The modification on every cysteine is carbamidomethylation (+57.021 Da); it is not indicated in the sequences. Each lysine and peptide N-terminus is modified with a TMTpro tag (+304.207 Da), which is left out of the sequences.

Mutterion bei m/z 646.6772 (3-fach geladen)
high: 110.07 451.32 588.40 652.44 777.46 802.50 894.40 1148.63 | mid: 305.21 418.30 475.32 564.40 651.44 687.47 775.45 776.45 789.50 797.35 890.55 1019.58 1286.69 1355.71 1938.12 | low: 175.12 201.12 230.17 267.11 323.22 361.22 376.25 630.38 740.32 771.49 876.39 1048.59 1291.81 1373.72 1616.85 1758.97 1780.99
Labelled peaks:
175.12 → y1 +R
361.22 → y3 +SV
740.32 → y6 +TM[+31.9898]D
797.35 → y7 +G
894.40 → y8 +P
376.25 → b1 +A
475.32 → b2 +V
588.40 → b3 +L
687.47 → b4 +V
802.50 → b5 +D
876.39 → y8-18
305.21 → whole tag
ID: AVLVDLEPGTM[+31.9898]DSVR
ID confidence: 85%
Alternatives: none found
Molecular formula: C76[13C]7H141N19[15N]2O29S
Error: -0.1 ppm
Explained intensity: 41%
Cleavages seen: 10 of 14
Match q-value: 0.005
Neutral mass: 1937.010 Da
Stretches of unproven order: L6-E7, T10-D12, S13-V14

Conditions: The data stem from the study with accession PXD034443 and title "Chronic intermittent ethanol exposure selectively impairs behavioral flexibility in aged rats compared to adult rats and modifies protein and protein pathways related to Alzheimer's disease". Sample: Rattus norvegicus. The sample: material: hippocampus; time: aged (70 weeks old at start); tmt mix: ethanol gavage and water gavage rats; fraction: 21. The sample was digested using trypsin. Mass spectrometer: Q Exactive HF.